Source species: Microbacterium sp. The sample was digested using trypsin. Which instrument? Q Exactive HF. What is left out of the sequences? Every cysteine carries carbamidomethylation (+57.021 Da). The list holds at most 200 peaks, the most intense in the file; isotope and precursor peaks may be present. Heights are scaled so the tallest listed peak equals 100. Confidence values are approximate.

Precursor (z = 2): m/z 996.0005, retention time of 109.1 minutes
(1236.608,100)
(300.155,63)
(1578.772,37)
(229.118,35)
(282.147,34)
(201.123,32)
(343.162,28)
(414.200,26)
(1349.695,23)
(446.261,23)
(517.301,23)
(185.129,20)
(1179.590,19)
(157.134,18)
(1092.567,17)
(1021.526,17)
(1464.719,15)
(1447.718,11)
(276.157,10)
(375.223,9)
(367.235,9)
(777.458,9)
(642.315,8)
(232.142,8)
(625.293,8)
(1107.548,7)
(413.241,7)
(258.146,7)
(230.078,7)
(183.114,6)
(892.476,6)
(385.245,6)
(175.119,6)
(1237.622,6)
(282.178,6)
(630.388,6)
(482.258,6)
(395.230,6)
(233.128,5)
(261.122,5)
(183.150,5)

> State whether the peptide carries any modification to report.
Yes, it carries deamidation on Q1.

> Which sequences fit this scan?
Q[Deamidated]VAINDIGSAEDFLAAVEK (near certain)

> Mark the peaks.
157.134 = internal-AI-CO, 185.129 = internal-AI, 201.123 = a2, 229.118 = b2, 230.078 = internal-ND, 258.146 = y2-H2O, 276.157 = y2, 282.147 = b3-H2O, 300.155 = b3, 343.162 = internal-IND, 375.223 = y3, 385.245 = a4, 395.230 = b4-H2O, 413.241 = b4, 414.200 = internal-AIND, 446.261 = y4, 517.301 = y5, 625.293 = b6-NH3, 630.388 = y6, 642.315 = b6, 777.458 = y7, 892.476 = y8, 1021.526 = y9, 1092.567 = y10, 1179.590 = y11, 1236.608 = y12, 1237.622 = y12 iso1, 1349.695 = y13, 1447.718 = y14-NH3, 1464.719 = y14, 1578.772 = y15

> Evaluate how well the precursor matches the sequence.
The error is -1.5 ppm relative to the theoretical m/z of 996.0020.

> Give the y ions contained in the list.
y2, y3, y4, y5, y6, y7, y8, y9, y10, y11, y12, y13, y14 and y15.